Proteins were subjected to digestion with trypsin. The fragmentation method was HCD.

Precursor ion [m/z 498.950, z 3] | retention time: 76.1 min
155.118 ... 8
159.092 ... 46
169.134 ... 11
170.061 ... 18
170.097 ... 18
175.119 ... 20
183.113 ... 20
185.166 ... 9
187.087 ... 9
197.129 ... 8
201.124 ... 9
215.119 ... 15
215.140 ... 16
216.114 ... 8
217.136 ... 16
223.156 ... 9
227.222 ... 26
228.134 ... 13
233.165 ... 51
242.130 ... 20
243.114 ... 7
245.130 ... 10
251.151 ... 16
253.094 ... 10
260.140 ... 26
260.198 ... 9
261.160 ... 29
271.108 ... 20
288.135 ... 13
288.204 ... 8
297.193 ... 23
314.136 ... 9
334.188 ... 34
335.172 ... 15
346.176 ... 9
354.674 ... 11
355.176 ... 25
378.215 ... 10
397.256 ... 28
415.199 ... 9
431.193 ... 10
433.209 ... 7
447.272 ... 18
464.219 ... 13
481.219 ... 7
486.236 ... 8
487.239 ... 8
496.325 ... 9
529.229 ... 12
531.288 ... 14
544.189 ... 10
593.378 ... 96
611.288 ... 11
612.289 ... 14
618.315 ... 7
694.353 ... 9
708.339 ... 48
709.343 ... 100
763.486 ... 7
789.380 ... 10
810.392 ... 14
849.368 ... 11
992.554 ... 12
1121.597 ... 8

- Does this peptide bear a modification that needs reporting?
  None.

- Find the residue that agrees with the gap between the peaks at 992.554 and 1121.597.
  Difference 129.043, in line with glutamate (E) (residue mass 129.043).

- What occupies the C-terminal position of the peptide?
  K (lysine).

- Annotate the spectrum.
  260.198 = y(2) +IK, 397.256 = y(3) +H, 496.325 = y(4) +V, 593.378 = y(5) +P, 297.193 = y(5)^2, 763.486 = y(7) +GL, 992.554 = y(9) +DN, 1121.597 = y(10) +E, 261.160 = b(2) +IF, 618.315 = b(5) +LED, 789.380 = b(7) +NG, 233.165 = a(2), 334.188 = int. PVH, 447.272 = int. LPVH

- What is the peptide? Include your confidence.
  1) IFLEDNGLPVHIK 99%

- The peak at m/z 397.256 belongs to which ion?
  The ion y(3) gives the peak at m/z 397.256; it corresponds to the last 3 residues (HIK), charge 1+.

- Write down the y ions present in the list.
  y2, y3, y4, y5, y7, y9 and y10.

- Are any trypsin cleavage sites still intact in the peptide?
  No.